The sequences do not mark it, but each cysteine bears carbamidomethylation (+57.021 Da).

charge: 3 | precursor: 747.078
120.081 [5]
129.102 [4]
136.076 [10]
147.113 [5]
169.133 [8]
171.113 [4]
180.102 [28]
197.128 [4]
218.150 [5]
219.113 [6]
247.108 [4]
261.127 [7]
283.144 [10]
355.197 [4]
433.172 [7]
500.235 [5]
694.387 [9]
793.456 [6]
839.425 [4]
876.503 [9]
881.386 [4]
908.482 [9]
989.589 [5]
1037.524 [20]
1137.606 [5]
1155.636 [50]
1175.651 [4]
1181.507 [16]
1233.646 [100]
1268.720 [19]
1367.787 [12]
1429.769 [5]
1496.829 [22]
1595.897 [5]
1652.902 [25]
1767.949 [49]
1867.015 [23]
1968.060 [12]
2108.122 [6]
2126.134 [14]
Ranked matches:
- IGTTVN[Deamidated]GVEVLPVDRLEEVAK	98%
Modifications: deamidation on N6 | Molecular formula: C98H167N25O34 | Monoisotopic mass: 2238.2107 Da | Backbone bonds with an ion: 12 of 20 | Residues whose order the peaks leave open: N6-G7, P12-V19
Peaks accounted for:
m/z 129.10: y1-H2O
m/z 147.11: y1
m/z 169.13: internal PV-CO
m/z 171.11: b2
m/z 197.13: internal PV
m/z 218.15: y2
m/z 355.20: b4-H2O
m/z 1155.64: y10
m/z 1268.72: y11
m/z 1367.79: y12
m/z 1496.83: y13
m/z 1595.90: y14
m/z 1767.95: y16
m/z 1867.02: y17
m/z 1968.06: y18
m/z 2108.12: y20-H2O
m/z 2126.13: y20

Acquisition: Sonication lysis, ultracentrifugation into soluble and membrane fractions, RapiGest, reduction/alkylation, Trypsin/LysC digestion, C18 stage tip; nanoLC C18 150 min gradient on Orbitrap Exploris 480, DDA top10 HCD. The peptides result from digestion with trypsin. Tandem mass spectra were obtained on Orbitrap Exploris 480.